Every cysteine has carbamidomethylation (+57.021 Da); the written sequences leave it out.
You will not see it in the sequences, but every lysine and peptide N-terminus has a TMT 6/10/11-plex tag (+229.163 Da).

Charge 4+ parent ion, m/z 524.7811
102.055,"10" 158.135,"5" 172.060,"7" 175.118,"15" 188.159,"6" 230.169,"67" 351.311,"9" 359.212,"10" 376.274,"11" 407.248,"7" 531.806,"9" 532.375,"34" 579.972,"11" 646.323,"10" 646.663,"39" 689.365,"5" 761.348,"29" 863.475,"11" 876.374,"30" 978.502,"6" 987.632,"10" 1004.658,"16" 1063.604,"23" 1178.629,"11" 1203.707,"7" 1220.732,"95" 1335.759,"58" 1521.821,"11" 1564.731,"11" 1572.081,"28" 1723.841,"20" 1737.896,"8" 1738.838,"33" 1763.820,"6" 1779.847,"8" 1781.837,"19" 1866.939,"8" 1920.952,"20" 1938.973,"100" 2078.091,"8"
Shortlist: {"ESEADDSEKDRK": 0.99}
Intensity explained: 52%
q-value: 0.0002
Species: Nematostella vectensis
Order not fixed by the main ion series: S2-E3, S7-E8, K9-D10
Assignments: y1 376.274 | y2 532.375 | y4 1004.658 | y6 1220.732 | y7 1335.759 | y9 1521.821 | y11 1737.896 | y11(3+) 579.972 | b1 359.212 | b4 646.323 | b5 761.348 | b6 876.374 | b10 1564.731 | y4-NH3 987.632 | y6-NH3 1203.707 | DSEK internal 689.365 | E immonium 102.055 | cleaved tag 230.169

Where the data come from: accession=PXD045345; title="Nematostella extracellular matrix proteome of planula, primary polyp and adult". The biological source of the sample is Nematostella vectensis. Conditions of this sample: material: decellularized mesoglea (extracellular matrix). Digested with trypsin. These spectra were measured on Q Exactive.